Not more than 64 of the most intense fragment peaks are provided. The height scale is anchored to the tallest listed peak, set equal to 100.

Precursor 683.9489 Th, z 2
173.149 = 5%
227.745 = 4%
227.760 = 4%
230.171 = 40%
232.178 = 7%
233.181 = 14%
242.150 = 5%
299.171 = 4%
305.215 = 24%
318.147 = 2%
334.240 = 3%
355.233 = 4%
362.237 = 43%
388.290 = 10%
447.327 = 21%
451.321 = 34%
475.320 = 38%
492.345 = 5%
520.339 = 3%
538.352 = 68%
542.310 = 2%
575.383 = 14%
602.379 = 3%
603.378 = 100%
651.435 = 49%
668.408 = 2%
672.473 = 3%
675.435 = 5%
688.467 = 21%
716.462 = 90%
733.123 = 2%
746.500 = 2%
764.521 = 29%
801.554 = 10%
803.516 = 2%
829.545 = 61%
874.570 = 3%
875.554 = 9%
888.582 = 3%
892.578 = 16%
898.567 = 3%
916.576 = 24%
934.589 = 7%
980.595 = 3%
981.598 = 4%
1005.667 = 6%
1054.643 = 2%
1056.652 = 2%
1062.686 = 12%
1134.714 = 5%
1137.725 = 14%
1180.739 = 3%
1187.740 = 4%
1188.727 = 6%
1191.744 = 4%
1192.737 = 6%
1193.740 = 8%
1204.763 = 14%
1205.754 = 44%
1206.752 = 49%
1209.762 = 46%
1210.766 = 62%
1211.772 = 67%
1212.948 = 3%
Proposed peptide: [+304.2071]-GLQLLSK[+304.2071]
Probability: 99%
Monoisotopic mass: 1365.8841 Da
Error: -0.6 ppm
Intensity explained: 59%
Cleavages seen: 6 of 6
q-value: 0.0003
Taxon: Homo sapiens
Fragment assignments: int(LQ) 242.150, tag ion 305.215, a1 334.240, int(LQL) 355.233, b1 362.237, a2 447.327, y1 451.321, b2 475.320, y2-H2O 520.339, y2 538.352, a3 575.383, b3 603.378, y3 651.435, p-NH3²⁺ 675.435, a4 688.467, b4 716.462, y4 764.521, a5 801.554, b5 829.545, y5-H2O 874.570, y5-NH3 875.554, a6 888.582, y5 892.578, b6-H2O 898.567, b6 916.576, y6 1005.667

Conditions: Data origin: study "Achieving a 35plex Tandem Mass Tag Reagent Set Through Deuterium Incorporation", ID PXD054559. In terms of species, the sample is from Homo sapiens. The sample: material: cells. The sample was digested using trypsin. Peptide fragmentation: HCD.